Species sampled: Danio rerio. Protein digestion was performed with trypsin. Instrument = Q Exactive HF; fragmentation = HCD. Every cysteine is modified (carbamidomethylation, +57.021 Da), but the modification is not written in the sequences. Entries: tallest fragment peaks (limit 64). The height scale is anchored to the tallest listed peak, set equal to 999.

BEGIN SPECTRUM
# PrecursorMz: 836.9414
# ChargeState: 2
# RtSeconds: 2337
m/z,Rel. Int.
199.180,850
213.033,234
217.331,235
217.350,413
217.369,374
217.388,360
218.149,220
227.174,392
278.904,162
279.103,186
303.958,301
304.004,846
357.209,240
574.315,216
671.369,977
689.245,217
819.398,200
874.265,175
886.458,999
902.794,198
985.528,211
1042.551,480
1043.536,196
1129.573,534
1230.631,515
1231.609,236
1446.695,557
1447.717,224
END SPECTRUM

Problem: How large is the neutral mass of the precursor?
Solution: Subtract 1.00728 from the m/z and multiply the result by 2: 1671.868 Da.

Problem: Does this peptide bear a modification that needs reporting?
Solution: None to report.

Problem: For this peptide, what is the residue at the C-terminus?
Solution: Lysine, i.e. K.

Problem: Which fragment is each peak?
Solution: 886.458 [y8] | 671.369 [y6] | 199.180 [a2] | 1446.695 [y14] | 1129.573 [y11] | 1230.631 [y12] | 1042.551 [y10] | 227.174 [b2] | 218.149 [y2] | 574.315 [y5] | 985.528 [y9]

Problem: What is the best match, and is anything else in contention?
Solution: {"LISETSGVSQPEQVAK": "99%"}